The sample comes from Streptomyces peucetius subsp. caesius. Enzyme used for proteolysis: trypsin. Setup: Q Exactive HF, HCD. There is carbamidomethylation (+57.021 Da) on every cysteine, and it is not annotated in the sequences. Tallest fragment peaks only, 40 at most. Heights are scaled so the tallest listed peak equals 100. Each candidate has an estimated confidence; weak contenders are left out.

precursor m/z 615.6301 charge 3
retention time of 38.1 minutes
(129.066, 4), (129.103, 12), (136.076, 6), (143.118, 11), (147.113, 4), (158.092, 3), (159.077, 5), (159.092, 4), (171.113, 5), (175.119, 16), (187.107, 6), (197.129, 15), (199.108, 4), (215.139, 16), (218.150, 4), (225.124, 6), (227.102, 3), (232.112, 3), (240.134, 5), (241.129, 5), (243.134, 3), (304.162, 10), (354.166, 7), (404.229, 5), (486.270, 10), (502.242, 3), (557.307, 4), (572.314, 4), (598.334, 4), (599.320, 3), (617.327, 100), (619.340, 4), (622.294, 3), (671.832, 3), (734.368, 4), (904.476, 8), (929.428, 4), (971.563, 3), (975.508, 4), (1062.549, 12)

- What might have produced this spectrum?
  EIEMVGEKMEQHWAK
How sure: near certain, 99%

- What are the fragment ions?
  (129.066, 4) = none, (129.103, 12) = y1-H2O+, (136.076, 6) = none, (143.118, 11) = none, (147.113, 4) = y1+, (158.092, 3) = none, (159.077, 5) = none, (159.092, 4) = imm(W), (171.113, 5) = none, (175.119, 16) = none, (187.107, 6) = none, (197.129, 15) = none, (199.108, 4) = none, (215.139, 16) = a2+, (218.150, 4) = y2+, (225.124, 6) = b2-H2O+, (227.102, 3) = none, (232.112, 3) = none, (240.134, 5) = none, (241.129, 5) = none, (243.134, 3) = b2+, (304.162, 10) = none, (354.166, 7) = b3-H2O+, (404.229, 5) = y3+, (486.270, 10) = none, (502.242, 3) = none, (557.307, 4) = none, (572.314, 4) = none, (598.334, 4) = none, (599.320, 3) = none, (617.327, 100) = none, (619.340, 4) = none, (622.294, 3) = y10++, (671.832, 3) = y11++, (734.368, 4) = none, (904.476, 8) = none, (929.428, 4) = y7+, (971.563, 3) = none, (975.508, 4) = none, (1062.549, 12) = none

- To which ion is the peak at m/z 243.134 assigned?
  mz=243.134; ion=b2+; description=the first 2 residues (EI), charge 1+

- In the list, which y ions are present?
  y1, y2, y3, y7, y10 and y11.